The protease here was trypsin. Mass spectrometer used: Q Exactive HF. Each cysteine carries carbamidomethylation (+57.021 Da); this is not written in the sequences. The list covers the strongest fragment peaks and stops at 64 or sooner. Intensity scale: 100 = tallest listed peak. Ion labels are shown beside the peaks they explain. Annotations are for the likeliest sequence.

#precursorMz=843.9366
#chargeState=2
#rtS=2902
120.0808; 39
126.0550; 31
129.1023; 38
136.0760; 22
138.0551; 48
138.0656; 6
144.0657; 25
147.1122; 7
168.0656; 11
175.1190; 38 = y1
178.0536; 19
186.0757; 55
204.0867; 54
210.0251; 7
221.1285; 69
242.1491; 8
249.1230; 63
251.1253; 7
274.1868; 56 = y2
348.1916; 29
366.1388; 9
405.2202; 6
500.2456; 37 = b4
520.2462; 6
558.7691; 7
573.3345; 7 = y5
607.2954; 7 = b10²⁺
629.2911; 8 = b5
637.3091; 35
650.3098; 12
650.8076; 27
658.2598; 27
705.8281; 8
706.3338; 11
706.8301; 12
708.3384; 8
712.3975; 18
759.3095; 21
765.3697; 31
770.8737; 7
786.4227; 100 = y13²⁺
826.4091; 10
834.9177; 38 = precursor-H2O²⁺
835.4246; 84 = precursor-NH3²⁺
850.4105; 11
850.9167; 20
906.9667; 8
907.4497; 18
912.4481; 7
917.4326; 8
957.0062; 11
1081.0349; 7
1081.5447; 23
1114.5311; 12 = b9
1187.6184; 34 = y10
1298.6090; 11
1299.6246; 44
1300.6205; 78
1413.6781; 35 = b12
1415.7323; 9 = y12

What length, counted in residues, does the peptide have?
14 residues in total.

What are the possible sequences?
DRLDEVKEQ(+0.98)VAEVR
How sure: very likely
Alternatives: n/a

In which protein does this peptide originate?
Apolipoprotein E (APOE, P02649), residues 245 to 258.